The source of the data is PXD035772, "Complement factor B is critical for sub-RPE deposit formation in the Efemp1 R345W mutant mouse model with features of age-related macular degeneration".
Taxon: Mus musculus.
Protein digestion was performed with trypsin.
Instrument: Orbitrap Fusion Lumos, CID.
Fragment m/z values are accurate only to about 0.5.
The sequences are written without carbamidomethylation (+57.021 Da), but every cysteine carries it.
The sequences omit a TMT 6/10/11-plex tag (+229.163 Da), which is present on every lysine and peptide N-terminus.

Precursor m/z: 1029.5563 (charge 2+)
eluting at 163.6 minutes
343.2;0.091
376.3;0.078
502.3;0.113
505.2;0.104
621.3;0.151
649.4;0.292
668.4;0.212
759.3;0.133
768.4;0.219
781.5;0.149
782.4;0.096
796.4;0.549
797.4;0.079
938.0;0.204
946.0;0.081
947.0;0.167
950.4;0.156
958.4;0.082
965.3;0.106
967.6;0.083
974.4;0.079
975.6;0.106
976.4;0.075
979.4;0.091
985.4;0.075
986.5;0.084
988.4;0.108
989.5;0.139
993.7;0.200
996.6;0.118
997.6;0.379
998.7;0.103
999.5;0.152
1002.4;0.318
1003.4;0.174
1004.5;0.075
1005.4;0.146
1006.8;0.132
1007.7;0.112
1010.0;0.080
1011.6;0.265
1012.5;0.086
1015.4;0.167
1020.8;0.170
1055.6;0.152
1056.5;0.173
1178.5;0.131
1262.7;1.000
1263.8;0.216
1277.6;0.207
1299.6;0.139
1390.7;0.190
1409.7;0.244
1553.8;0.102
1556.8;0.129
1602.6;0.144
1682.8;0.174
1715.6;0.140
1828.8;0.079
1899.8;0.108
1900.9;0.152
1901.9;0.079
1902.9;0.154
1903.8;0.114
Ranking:
- GSQFFPGNNVIYEK, confident, 99%
Chemical formula: C90[13C]8H146N20[15N]2O26 | Monoisotopic mass: 2057.0988 Da | Mass error: -0.4 ppm | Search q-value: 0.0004 | Source protein: Protein POF1B (Pof1b, Q8K4L4) | Location: 156-169 | Stretches of unproven order: G1-Q3, P6-G7
Fragment matches: 376.3 y1, 502.3 b3, 505.2 y2, 621.3 a4, 649.4 b4, 668.4 y3, 768.4 a5, 781.5 y4, 782.4 y4+i, 796.4 b5, 797.4 b5+i, 950.4 b7, 1020.8 parent-H2O²⁺, 1178.5 b9, 1262.7 y9, 1263.8 y9+i, 1277.6 b10, 1390.7 b11, 1409.7 y10, 1553.8 b12, 1556.8 y11, 1682.8 b13